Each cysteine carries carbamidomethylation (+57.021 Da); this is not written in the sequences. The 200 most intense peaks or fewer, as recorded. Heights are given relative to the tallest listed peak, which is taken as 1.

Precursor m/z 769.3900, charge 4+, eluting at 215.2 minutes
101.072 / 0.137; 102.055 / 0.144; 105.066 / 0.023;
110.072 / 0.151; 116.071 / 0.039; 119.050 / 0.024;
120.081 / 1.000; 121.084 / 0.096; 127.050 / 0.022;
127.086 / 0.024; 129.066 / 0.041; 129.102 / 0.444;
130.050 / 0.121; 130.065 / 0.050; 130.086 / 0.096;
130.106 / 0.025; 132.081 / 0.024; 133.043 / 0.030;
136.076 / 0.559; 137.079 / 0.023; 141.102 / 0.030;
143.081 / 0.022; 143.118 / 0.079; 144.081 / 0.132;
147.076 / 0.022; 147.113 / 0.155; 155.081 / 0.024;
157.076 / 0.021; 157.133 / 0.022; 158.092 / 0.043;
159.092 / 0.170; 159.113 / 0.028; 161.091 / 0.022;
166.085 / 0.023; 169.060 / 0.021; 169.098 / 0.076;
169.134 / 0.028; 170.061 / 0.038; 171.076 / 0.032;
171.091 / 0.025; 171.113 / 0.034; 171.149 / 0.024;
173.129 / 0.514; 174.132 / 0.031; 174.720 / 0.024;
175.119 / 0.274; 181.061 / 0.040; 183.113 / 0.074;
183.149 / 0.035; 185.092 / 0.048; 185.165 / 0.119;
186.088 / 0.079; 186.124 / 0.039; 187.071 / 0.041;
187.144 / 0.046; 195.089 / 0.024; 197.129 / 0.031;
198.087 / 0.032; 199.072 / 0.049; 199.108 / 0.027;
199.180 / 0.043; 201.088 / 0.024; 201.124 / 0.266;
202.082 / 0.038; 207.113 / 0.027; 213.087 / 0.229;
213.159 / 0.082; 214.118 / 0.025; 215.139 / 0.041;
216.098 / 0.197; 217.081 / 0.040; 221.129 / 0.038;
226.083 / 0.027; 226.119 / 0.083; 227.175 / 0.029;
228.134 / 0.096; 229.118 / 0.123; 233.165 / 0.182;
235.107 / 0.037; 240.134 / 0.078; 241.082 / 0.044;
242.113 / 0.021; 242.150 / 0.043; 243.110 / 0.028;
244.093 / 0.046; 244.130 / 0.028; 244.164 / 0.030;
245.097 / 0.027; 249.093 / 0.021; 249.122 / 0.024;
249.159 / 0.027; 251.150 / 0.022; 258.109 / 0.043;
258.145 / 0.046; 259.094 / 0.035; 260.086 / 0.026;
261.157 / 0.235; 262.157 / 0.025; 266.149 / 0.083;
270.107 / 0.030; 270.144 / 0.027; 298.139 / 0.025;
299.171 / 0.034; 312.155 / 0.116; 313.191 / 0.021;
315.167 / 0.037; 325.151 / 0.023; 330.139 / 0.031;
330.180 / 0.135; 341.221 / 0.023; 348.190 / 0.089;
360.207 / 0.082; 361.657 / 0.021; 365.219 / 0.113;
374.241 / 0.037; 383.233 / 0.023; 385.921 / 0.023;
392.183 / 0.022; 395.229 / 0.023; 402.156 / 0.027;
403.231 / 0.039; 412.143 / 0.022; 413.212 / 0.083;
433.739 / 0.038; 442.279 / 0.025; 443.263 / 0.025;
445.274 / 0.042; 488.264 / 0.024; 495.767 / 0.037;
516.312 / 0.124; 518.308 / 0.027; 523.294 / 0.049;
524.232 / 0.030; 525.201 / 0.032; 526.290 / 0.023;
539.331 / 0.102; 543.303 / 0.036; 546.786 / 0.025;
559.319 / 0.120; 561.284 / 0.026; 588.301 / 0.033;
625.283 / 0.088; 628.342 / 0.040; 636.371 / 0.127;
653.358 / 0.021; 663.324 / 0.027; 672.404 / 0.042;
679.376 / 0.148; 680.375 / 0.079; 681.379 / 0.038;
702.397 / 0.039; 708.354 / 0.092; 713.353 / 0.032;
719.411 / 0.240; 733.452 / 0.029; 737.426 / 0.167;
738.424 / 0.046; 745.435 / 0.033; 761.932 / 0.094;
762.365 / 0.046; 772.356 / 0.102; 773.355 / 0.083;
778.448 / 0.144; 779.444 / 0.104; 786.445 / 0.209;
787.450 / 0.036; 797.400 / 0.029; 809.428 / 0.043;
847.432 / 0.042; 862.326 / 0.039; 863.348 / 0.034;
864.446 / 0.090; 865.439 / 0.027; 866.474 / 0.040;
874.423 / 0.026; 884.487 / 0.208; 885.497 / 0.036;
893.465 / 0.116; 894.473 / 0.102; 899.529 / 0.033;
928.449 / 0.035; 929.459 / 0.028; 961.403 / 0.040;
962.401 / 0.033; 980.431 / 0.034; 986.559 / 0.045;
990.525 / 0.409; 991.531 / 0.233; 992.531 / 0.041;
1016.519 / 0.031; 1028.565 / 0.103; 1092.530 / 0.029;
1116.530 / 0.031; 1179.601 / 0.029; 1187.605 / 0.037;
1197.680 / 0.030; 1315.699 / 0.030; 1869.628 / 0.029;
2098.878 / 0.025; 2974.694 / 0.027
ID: LFSLSSVEQLDQVHGSN(+0.98)EIPDVYIVER
How sure: more likely than not, 65%
Could also be: LFSLSSVEQLDQ(+0.98)VHGSNEIPDVYIVER (less likely, 10%); LFSLSSVEQLDQVHGSNEIPDVYIVER via the M+1 peak (less likely, 5%); LFSLSSVEQ(+0.98)LDQVHGSNEIPDVYIVER (less likely, 5%)
Protein match: WD repeat domain phosphoinositide-interacting protein 1 (WIPI1, Q5MNZ9)
Interpreted peaks under the best match: Q immonium at 101.07 | E immonium at 102.06 | H immonium at 110.07 | F immonium at 120.08 | F immonium M+1 at 121.08 | Y immonium at 136.08 | Y immonium M+1 at 137.08 | y1-17 at 158.09 | y1 at 175.12 | a2 at 233.17 | int. GSN(+0.98) at 260.09 | b2 at 261.16 | int. PDV at 312.16 | b3-18 at 330.18 | b3 at 348.19 | y3 at 403.23 | b4-18 at 443.26 | y8^2 at 495.77 | y4 at 516.31 | y9-18^2 at 543.30 | int. PDVYI at 588.30 | y5 at 679.38 | y5 M+1 at 680.38 | y5 M+2 at 681.38 | y6 at 778.45 | b16^2 at 864.45 | y7 at 893.47 | y7 M+1 at 894.47 | y16^2 at 928.45 | y8 at 990.53 | y8 M+1 at 991.53 | y8 M+2 at 992.53

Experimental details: Organism(s): Homo sapiens. Recorded for this sample: material: primary fibroblasts; treatment: untreated control; extract: cytoplasmic fraction; method: LC-MS/MS data-dependent, Q Exactive, label-free. Digested with trypsin. How were the ions fragmented? By HCD.